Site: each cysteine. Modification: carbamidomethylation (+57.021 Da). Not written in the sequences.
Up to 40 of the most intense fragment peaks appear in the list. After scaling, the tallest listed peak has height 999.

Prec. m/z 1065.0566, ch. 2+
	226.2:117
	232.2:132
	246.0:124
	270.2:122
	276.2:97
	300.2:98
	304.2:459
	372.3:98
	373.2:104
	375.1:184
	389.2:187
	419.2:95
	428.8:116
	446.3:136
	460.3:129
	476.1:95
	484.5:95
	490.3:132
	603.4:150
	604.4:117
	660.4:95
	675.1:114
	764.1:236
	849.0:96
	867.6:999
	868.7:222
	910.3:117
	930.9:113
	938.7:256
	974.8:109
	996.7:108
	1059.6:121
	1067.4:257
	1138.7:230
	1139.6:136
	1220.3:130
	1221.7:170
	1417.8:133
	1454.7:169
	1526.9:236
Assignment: FGVIADPQYAEAPPNLTLGR, fairly high, 90%
Modified residues: none
Molecular formula: C97H149N25O29
Calculated monoisotopic mass: 2128.0953 Da
Mass error: +1.6 ppm
Matched intensity: 50%
Backbone bonds with an ion: 7 of 19
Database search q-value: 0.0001
Order not shown by the fragments: F1-V3, I4-D6, P7-Y9, A10-E11, P13-L16, T17-L18, G19-R20
What each peak is: y2 at 232.2, a3 at 276.2, b3 at 304.2, y4 at 446.3, a5 at 460.3, b6 at 603.4, y14++ at 764.1, y8 at 867.6, y8 iso1 at 868.7, y9 at 938.7, y11 at 1138.7, y11 iso1 at 1139.6, y14 at 1526.9

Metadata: This sample is of Methylorubrum extorquens PA1 origin. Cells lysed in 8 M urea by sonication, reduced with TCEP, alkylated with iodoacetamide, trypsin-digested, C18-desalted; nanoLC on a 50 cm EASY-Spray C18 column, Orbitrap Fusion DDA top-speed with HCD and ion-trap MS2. Sample details: strain: PA1; material: bacterial cells; setting: in planta (Arabidopsis thaliana phyllosphere). Peptides were produced with trypsin as the protease. Instrument used: Orbitrap Fusion. Fragmentation used: HCD. The fragment scans are low resolution (about ±0.5 m/z).